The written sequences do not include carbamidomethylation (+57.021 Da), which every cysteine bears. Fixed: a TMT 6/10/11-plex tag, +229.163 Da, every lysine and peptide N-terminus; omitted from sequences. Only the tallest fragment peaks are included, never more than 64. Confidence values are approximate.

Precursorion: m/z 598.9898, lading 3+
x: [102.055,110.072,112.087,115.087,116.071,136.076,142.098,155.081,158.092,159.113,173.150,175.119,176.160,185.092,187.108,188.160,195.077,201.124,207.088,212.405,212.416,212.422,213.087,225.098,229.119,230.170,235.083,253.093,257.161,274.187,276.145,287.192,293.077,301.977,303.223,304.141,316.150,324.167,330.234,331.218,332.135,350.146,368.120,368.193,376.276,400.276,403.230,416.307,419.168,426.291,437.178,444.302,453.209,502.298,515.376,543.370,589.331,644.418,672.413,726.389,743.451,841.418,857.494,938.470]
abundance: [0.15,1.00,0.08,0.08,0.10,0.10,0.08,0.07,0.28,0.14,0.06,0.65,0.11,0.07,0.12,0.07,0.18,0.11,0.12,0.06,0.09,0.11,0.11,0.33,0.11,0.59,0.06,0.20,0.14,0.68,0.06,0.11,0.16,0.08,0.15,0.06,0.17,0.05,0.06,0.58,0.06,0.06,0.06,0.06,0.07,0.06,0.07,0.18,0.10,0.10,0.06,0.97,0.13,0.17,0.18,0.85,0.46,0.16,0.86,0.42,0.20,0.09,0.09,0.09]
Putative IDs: {"TLVEANPDHSVEVR": 0.99}
Modifications: only the fixed ones
Intensity explained: 84%
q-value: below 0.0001
Source protein: LD02225p (Utx, Q9VL07)
Position in protein: 713-726
Peak identities:
- 175.12: y1 +R
- 274.19: y2 +V
- 403.23: y3 +E
- 502.30: y4 +V
- 589.33: y5 +S
- 726.39: y6 +H
- 841.42: y7 +D
- 938.47: y8 +P
- 331.22: b1 +T
- 444.30: b2 +L
- 543.37: b3 +V
- 672.41: b4 +E
- 743.45: b5 +A
- 857.49: b6 +N
- 158.09: y1-NH3
- 257.16: y2-NH3
- 426.29: b2-H2O
- 303.22: a1
- 416.31: a2
- 515.38: a3
- 644.42: a4
- 159.11: internal-SV-CO
- 185.09: internal-PD-CO
- 187.11: internal-SV
- 201.12: internal-VE-CO
- 207.09: internal-HS-H2O
- 213.09: internal-PD
- 225.10: internal-HS
- 229.12: internal-VE
- 253.09: internal-DH
- 316.15: internal-SVE
- 324.17: internal-HSV
- 350.15: internal-PDH
- 437.18: internal-PDHS
- 453.21: internal-HSVE
- 102.06: imm. E
- 110.07: imm. H
- 112.09: imm. R-NH3
- 230.17: tag ion

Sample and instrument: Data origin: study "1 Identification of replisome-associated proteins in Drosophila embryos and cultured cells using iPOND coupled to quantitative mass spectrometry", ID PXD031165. organism=Drosophila melanogaster. Recorded for this sample: material: whole embryos; time: 3-5 h after egg laying (post-MZT); extract: iPOND streptavidin pull-down of EdU-labelled nascent chromatin; multiplexed conditions: EdU pulse and thymidine chase replicates. Proteolysis: trypsin. Fragmentation = HCD.